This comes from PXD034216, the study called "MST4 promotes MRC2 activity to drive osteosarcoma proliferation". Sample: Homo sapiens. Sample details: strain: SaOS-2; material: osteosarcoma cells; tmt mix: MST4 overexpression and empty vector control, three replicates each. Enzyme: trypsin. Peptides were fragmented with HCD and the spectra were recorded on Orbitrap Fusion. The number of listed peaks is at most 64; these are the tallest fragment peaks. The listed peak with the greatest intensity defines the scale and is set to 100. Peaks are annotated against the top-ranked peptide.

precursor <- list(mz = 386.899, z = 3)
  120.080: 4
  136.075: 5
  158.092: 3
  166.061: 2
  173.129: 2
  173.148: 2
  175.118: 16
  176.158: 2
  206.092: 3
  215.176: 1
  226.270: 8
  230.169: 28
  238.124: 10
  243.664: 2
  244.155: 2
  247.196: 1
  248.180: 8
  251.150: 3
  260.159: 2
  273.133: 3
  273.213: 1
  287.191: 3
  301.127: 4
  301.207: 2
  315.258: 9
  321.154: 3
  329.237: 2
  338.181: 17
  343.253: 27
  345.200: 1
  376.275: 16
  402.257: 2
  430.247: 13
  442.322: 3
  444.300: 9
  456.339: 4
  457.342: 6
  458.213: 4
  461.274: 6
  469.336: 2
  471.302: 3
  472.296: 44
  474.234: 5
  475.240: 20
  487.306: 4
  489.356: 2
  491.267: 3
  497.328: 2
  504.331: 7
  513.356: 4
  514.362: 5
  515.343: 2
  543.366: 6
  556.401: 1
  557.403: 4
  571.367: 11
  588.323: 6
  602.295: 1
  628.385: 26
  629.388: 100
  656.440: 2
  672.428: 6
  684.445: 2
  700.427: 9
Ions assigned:
y1 +R 175.118
y2 +Y 338.181
y3 +H 475.240
y3^2+ 238.124
y4 +L 588.323
b1 +[TMT6plex]-L 343.253
b2 +E 472.296
b3 +V 571.367
b4 +L 684.445
y1-17 158.092
y2-17 321.154
y3-17 458.213
a1 315.258
a2 444.300
a3 543.366
immonium Y 136.075
intact tag 230.169
Peptide: [TMT6plex]-LEVLHYR (99%)
Mods: a TMT 6/10/11-plex tag on the N-terminus
Monoisotopic mass: 1157.6760 Da
Explained intensity: 42%
Bond coverage: 6 of 6
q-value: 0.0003
Source protein: Sphingomyelin phosphodiesterase 4 (SMPD4, Q9NXE4)
Protein positions: 328-334
Order taken from the database: none